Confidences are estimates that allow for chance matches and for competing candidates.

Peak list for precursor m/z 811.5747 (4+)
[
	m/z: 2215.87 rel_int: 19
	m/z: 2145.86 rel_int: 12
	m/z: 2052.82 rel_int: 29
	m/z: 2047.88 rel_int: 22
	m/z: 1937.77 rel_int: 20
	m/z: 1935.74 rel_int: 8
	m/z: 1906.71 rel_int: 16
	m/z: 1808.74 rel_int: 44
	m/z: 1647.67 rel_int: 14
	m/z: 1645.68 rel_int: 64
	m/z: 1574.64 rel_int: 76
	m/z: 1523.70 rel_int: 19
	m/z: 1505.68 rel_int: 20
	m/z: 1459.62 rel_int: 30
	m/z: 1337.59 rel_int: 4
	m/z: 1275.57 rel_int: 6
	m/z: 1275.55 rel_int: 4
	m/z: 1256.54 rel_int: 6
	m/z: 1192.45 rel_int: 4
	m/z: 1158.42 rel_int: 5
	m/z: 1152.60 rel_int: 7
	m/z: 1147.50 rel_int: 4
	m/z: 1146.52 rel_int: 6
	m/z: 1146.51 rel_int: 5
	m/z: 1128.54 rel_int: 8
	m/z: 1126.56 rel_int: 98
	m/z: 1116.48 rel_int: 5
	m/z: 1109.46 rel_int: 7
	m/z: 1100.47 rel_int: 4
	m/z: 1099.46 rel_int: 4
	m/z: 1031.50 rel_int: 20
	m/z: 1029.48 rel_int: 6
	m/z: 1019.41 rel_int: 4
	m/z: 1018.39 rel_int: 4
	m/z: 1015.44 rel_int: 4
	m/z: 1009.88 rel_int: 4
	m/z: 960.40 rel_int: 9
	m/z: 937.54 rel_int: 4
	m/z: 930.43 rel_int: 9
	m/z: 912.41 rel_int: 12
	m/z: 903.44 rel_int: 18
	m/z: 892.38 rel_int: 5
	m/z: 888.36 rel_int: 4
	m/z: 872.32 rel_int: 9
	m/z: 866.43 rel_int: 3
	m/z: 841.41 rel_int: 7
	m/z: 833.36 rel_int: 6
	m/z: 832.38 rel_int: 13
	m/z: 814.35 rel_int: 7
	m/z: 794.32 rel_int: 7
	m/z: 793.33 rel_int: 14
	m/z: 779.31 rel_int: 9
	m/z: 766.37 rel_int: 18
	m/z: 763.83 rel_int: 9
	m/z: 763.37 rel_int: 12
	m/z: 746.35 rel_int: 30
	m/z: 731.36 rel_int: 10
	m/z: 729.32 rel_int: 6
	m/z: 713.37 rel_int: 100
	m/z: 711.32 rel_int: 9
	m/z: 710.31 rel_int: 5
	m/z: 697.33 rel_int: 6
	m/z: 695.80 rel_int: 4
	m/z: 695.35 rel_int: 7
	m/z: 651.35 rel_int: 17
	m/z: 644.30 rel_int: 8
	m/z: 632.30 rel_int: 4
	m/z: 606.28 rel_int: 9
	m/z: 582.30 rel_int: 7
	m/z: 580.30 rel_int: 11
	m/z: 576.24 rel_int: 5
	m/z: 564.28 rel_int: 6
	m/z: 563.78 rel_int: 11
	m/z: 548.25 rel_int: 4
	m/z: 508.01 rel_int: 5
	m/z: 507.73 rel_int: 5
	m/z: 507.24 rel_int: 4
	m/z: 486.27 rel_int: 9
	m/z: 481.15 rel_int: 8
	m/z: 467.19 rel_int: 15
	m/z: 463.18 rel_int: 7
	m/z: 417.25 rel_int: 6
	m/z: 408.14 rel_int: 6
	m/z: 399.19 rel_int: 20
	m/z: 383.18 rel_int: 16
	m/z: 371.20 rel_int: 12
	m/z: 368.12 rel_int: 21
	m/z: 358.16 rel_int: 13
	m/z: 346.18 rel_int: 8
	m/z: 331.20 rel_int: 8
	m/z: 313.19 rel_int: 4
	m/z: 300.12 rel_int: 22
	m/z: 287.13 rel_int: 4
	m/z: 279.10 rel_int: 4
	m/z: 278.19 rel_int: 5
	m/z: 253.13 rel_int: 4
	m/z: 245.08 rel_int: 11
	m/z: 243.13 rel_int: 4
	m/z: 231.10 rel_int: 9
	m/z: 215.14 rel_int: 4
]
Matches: {"GLKEGM(ox)NPSYDEYADS(ph)DEDQHDAYLER": "98%"}
Mods: oxidation on M6 and phosphorylation on S16 | Elemental formula: C132H192N35O57PS | Share of listed intensity explained: 40% | Bonds covered: 15 of 26 | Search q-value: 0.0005 | Protein's organism: Homo sapiens | Measured neutral mass: 3242.270 Da
Ion assignments: y3 at 417.25; y4 at 580.30; y5 at 651.35; y6 at 766.37; y7 at 903.44; y8 at 1031.50; y9 at 1146.52; y10 at 1275.57; y11++ at 695.80; y14++ at 872.32; y15 at 1906.71; y16++ at 1018.39; b6 at 632.30; b7 at 746.35; b9 at 930.43; b12 at 1337.59; y2-NH3 at 287.13; y8-H2O++ at 507.24; y8-NH3++ at 507.73; y12-H3PO4 at 1459.62; y13-H3PO4 at 1574.64; y14-H3PO4 at 1645.68; y15-H3PO4 at 1808.74; y16-H3PO4 at 1937.77; y16-NH3++ at 1009.88; y17-H3PO4 at 2052.82; y18-H3PO4 at 2215.87; y19-NH3++ at 1192.45; b7-NH3 at 729.32; b9-H2O at 912.41; int YDE at 408.14; int PSYD at 463.18

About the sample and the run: Sample: Homo sapiens. The protease used was trypsin. Instrument | Q Exactive HF-X. The software merged each recognised isotope cluster into one peak at charge 1.